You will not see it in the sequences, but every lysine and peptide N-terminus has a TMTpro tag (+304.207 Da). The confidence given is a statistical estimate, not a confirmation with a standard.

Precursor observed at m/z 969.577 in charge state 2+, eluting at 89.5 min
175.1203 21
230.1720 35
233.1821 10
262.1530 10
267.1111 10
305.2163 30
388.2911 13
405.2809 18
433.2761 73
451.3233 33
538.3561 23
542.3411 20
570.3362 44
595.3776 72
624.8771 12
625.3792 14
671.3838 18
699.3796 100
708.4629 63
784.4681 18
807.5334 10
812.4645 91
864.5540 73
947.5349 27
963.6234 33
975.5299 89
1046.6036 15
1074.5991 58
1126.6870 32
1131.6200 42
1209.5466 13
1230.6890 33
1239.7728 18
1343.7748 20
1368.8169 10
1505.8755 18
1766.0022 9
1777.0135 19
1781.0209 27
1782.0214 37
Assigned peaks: y1 +K at 451.3233 | y2 +S at 538.3561 | y3 +G at 595.3776 | y4 +L at 708.4629 | y5 +V at 807.5334 | y6 +G at 864.5540 | y7 +V at 963.6234 | y8 +Y at 1126.6870 | y9 +L at 1239.7728 | y10 +E at 1368.8169 | y11 +H at 1505.8755 | b1 +Q at 433.2761 | b2 +H at 570.3362 | b3 +E at 699.3796 | b4 +L at 812.4645 | b5 +Y at 975.5299 | b6 +V at 1074.5991 | b7 +G at 1131.6200 | b8 +V at 1230.6890 | b9 +L at 1343.7748 | a1 at 405.2809 | a2 at 542.3411 | a3 at 671.3838 | a4 at 784.4681 | a5 at 947.5349 | a6 at 1046.6036 | HE internal at 267.1111 | tag ion at 305.2163
ID: QHELYVGVLGSK 99%
Modified residues: only the fixed ones
Chemical formula: C76[13C]14H146N18[15N]4O24
Calculated monoisotopic mass: 1937.1231 Da
Matched intensity: 83%
Cleavages seen: 11 of 11
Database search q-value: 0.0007
From protein: N(G),N(G)-dimethylarginine dimethylaminohydrolase 1 (Ddah1, Q9CWS0)
Protein's organism: Mus musculus
Measured neutral mass: 1937.139 Da
Residues the ladder does not order: none

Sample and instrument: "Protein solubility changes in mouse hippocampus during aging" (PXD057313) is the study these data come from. Species of origin: Mus musculus. The study examines how protein solubility changes in the mouse hippocampus during aging, profiling soluble and insoluble protein fractions. Samples from different ages and fractions were labelled with 18-plex TMT, pooled, and fractionated by basic pH reverse phase chromatography, so each run holds all conditions. Sample conditions: run type: fraction series; material: hippocampus; fraction: 8. The peptides come from proteins digested with trypsin. Data were collected with HCD fragmentation on Orbitrap Exploris 480.